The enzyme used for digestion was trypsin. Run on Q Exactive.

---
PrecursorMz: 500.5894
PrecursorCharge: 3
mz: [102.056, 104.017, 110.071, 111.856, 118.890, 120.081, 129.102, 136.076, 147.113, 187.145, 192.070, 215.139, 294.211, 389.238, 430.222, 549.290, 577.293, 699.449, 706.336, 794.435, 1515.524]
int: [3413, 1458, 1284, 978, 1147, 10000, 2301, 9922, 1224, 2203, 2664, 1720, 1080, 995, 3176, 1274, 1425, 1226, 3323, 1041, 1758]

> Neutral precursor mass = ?
Take the m/z, subtract 1.00728, multiply what remains by 3, and you get 1498.746 Da.

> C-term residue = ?
That is lysine (K).

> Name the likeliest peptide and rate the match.
RWSFEYLELEK
Match confidence: near certain

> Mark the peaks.
147.113 is y1; 389.238 is y3; 794.435 is y6; 430.222 is b3; 577.293 is b4; 706.336 is b5; 129.102 is y1-18; 102.056 is imm. E; 120.081 is imm. F; 136.076 is imm. Y

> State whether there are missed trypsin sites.
The peptide has 1, after R1.

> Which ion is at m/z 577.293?
m/z 577.293 is assigned as b4, that is, the first 4 residues (RWSF), charge 1+.

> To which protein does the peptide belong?
Type II restriction enzyme BsuMI component YdiS (ydiS, O34885), residues 220 to 230.